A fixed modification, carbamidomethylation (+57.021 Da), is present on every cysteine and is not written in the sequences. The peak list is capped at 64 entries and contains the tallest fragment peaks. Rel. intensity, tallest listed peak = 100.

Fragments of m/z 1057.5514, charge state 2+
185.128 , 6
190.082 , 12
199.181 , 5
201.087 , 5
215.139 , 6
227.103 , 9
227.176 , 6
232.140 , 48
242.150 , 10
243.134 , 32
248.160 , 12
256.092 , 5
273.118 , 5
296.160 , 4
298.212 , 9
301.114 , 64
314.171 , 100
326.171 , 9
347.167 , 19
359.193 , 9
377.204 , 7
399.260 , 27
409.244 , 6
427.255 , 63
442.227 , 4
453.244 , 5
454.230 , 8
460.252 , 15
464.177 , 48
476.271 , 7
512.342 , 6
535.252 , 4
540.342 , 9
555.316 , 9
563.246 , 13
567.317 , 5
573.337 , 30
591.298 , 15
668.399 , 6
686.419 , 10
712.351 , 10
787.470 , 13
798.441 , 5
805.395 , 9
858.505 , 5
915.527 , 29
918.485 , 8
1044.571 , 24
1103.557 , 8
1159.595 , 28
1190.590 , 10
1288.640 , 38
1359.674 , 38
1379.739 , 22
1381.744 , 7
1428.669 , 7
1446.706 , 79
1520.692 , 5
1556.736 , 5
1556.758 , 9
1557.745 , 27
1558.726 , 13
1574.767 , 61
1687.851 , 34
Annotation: y2 = 232.140, y3 = 347.167, y4 = 460.252, y5 = 573.337, y6 = 686.419, y7 = 787.470, y8 = 858.505, y9 = 915.527, y10 = 1044.571, y11 = 1159.595, y12 = 1288.640, y13 = 1359.674, y14 = 1446.706, y15 = 1574.767, y16 = 1687.851, b2 = 243.134, b3 = 314.171, b4 = 427.255, b5 = 540.342, b6 = 668.399, y15-H2O = 1556.758, y15-NH3 = 1557.745, b3-H2O = 296.160, b4-H2O = 409.244, a2 = 215.139, a4 = 399.260, a5 = 512.342, internal AL = 185.128, internal LI-CO = 199.181, internal EA = 201.087, internal LI = 227.176, internal IQ = 242.150, internal ALI = 298.212
Peptide call: IEALIQSAEDEGATILLDGR
Match confidence: 99%
Lower-ranked matches: none found
Modifications: none
Calculated mass: 2113.0903 Da
Precursor error: -1.0 ppm
Explained intensity: 69%
Backbone bonds with an ion: 17 of 19
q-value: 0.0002
Order taken from the database: I1-E2, G19-R20

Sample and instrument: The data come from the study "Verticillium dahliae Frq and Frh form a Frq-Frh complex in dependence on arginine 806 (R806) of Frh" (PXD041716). The sample material stems from Verticillium dahliae JR2. Recorded for this sample: strain: JR2; material: mycelium; medium: simulated xylem medium; time: 2 days; extract: GFP pull-down eluate. Protease for the digest: trypsin. The instrument was Q Exactive HF. Fragment peaks have been charge-reduced to 1+ wherever their charge could be determined.